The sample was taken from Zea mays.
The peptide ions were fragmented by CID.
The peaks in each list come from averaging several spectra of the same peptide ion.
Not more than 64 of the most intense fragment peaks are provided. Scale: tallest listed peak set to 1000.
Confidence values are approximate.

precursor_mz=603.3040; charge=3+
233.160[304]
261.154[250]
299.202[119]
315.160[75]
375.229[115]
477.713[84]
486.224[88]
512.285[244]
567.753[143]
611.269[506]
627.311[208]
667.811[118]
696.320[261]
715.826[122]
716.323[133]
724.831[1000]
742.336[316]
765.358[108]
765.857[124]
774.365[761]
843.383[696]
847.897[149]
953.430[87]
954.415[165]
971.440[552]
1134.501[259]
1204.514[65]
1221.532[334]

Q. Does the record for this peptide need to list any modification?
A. No, there is none to report.

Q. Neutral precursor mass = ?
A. Mass (neutral) 1806.890 Da, computed as (m/z − 1.00728) × 3.

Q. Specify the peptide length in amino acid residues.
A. The peptide is 16 residues long.

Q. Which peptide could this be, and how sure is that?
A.
- LFVGGISYQTDDHSLR, probability 99%

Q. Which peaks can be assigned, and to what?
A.
| m/z | ion |
|---|---|
| 375.229 | y3+ |
| 512.285 | y4+ |
| 627.311 | y5+ |
| 742.336 | y6+ |
| 843.383 | y7+ |
| 971.440 | y8+ |
| 486.224 | y8++ |
| 1134.501 | y9+ |
| 567.753 | y9++ |
| 1221.532 | y10+ |
| 611.269 | y10++ |
| 667.811 | y11++ |
| 696.320 | y12++ |
| 724.831 | y13++ |
| 774.365 | y14++ |
| 847.897 | y15++ |
| 261.154 | b2+ |
| 953.430 | y8-H2O+ |
| 954.415 | y8-NH3+ |
| 477.713 | y8-NH3++ |
| 1204.514 | y10-NH3+ |
| 715.826 | y13-H2O++ |
| 716.323 | y13-NH3++ |
| 765.358 | y14-H2O++ |
| 765.857 | y14-NH3++ |
| 233.160 | a2+ |
| 315.160 | int GGIS |